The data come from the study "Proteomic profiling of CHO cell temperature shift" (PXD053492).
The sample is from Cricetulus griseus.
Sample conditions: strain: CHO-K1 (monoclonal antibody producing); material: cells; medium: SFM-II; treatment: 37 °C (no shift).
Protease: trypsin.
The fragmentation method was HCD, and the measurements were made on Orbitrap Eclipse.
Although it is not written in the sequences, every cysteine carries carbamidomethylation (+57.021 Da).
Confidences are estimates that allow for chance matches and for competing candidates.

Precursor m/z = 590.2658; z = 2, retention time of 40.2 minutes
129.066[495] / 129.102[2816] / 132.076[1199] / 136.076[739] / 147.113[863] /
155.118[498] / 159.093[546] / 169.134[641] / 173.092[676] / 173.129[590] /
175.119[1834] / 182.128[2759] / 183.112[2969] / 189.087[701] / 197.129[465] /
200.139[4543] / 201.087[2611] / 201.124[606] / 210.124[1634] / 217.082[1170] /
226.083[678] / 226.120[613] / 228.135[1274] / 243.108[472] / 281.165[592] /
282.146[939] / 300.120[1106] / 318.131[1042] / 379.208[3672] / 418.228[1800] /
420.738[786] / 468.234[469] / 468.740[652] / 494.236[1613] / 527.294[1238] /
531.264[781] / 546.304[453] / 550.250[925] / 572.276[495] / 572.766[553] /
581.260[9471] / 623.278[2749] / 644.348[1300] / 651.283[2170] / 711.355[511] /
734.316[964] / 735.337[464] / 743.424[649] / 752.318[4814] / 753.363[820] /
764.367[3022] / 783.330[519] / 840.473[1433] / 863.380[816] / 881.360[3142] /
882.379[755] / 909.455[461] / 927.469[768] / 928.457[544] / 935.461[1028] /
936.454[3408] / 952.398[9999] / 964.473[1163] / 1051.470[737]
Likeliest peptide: QVAEEEDGFR - 99%
Mods: none; Monoisotopic mass: 1178.5204 Da; Share of listed intensity explained: 51%; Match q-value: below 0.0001; Precursor neutral mass: 1178.517 Da; Order not shown by the fragments: G8-F9
Identified fragments:
175.119  y1
379.208  y3
494.236  y4
623.278  y5
752.318  y6
881.360  y7
952.398  y8
1051.470  y9
228.135  b2
734.316  y6-H2O
210.124  b2-H2O
281.165  b3-H2O
282.146  b3-NH3
200.139  a2
581.260  precursor-H2O(2+)
173.092  int. AE-CO
201.087  int. AE